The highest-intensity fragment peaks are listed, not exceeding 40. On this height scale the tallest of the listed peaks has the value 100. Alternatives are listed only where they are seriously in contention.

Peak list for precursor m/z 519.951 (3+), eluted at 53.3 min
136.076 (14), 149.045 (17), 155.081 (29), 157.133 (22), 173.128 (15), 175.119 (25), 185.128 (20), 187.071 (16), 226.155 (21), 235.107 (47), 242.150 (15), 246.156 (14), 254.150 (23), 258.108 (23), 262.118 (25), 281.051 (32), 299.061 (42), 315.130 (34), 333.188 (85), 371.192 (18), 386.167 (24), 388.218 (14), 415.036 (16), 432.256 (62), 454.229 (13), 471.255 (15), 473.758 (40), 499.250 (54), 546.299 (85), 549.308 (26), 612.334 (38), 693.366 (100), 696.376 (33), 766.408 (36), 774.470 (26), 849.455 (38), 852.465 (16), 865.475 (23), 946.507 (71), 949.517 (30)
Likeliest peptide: IAGEQLPGVFNVSAR
Reliability: near certain, 99%
Could also be: -
Modified residues: none; Elemental formula: C69H112N20O21; Calculated mass: 1556.8311 Da; Explained intensity: 72%; Bonds covered: 13 of 14; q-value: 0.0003; Neutral mass: 1556.831 Da; Residues whose order the peaks leave open: I1-A2
Labelled peaks: 155.081 internal PG, 157.133 a2, 175.119 y1, 185.128 b2, 187.071 internal GE, 242.150 b3, 246.156 y2, 254.150 internal PGV, 258.108 internal EQ, 262.118 internal FN, 315.130 internal GEQ, 333.188 y3, 371.192 b4, 386.167 internal AGEQ, 432.256 y4, 471.255 a5, 473.758 y9(2+), 499.250 b5, 546.299 y5, 612.334 b6, 693.366 y6, 766.408 b8, 849.455 y8, 865.475 b9, 946.507 y9

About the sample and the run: The digestion used trypsin. Acquisition: HCD on Orbitrap Fusion.